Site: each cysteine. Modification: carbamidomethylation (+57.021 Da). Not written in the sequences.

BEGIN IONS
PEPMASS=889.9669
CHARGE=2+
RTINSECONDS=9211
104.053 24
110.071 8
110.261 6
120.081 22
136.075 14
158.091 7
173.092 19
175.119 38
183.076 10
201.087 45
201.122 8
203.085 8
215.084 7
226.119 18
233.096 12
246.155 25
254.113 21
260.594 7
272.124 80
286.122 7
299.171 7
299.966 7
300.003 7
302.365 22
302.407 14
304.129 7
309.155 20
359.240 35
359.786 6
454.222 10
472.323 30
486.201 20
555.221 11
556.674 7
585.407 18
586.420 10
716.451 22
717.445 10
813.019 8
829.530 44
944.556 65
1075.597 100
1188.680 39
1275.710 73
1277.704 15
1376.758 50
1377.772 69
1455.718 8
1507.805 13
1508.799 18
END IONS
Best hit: EAAMTSLMDLMLLLAR, probability 0.99
Formula: C76H135N19O23S3; Calculated monoisotopic mass: 1777.9140 Da; Error: +2.9 ppm; Matched intensity: 81%; Backbone bonds with an ion: 14 of 15; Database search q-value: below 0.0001; Protein's organism: Mus musculus
Ion assignments: {"175.12": "y1", "246.16": "y2", "359.24": "y3", "472.32": "y4", "585.41": "y5", "716.45": "y6", "829.53": "y7", "944.56": "y8", "1075.60": "y9", "1188.68": "y10", "1275.71": "y11", "1376.76": "y12", "1507.81": "y13", "201.09": "b2", "272.12": "b3", "158.09": "y1-NH3", "183.08": "b2-H2O", "254.11": "b3-H2O", "486.20": "b5-H2O", "173.09": "a2", "201.12": "int. SL", "203.09": "int. AM", "215.08": "int. MT-H2O", "233.10": "int. MT", "286.12": "int. AMT-H2O", "304.13": "int. AMT", "104.05": "imm(M)", "586.42": "y5 iso1", "717.45": "y6 iso1", "1377.77": "y12 iso1", "1508.80": "y13 iso1"}

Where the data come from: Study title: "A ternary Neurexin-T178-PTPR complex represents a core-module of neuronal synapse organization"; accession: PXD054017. Organisms in this study: Mus musculus and Rattus norvegicus. Experimental condition: material: brain membrane fraction; treatment: none (input membranes); method: Q Exactive HF-X, HCD top25. The proteins had been digested by trypsin. The fragmentation method was HCD.